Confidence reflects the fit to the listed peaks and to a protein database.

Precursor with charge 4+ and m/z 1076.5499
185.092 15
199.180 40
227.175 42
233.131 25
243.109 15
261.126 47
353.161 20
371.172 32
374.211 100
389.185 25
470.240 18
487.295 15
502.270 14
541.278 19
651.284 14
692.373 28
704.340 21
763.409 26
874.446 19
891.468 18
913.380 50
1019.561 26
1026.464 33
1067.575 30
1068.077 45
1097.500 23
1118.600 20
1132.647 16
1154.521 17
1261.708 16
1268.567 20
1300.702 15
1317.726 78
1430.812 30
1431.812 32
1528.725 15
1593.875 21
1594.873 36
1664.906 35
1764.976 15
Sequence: ILM(ox)IQPNYHSGGAEIAGNWTPSWVAYIGGALKQAGFNQVK (very likely, 90%)
Mods: oxidation on M3
Calculated mass: 4302.1684 Da
Precursor mass error: +0.5 ppm
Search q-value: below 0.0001
Source protein: Magnesium-protoporphyrin IX monomethyl ester oxidative cyclase, 66 kDa subunit (bchE, H2VFK1)
Taxon: Chlorobaculum tepidum
Precursor neutral mass: 4302.170 Da
Assigned peaks: b3 374.211, y13 1317.726, internal-LM(ox) 261.126, y20^2 iso1 1068.077, b2 227.175, a2 199.180, y15 iso1 1594.873, y16 1664.906, internal-PSW 371.172, y14 iso1 1431.812, y14 1430.812, y20^2 1067.575, y6 692.373, y7 763.409, y9 1019.561, internal-LM(ox)-CO 233.131, internal-M(ox)IQ 389.185, y15 1593.875, internal-PSWVAY 704.340, internal-PSW-H2O 353.161, y8-NH3 874.446, internal-PSWVA 541.278, y8 891.468, internal-PSWV 470.240, y10 1132.647, y13-NH3 1300.702, internal-PS 185.092, b4 487.295, internal-NQ 243.109, internal-LM(ox)IQ 502.270

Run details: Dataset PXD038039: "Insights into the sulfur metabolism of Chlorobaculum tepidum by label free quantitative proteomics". Taxon: Chlorobaculum tepidum TLS. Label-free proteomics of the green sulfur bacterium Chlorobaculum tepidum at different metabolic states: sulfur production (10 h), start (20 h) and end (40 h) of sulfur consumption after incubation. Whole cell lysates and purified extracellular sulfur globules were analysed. Experimental condition: material: whole cell lysate; time: 40 hours post incubation. Enzyme used for proteolysis: trypsin. Peptides were fragmented with HCD.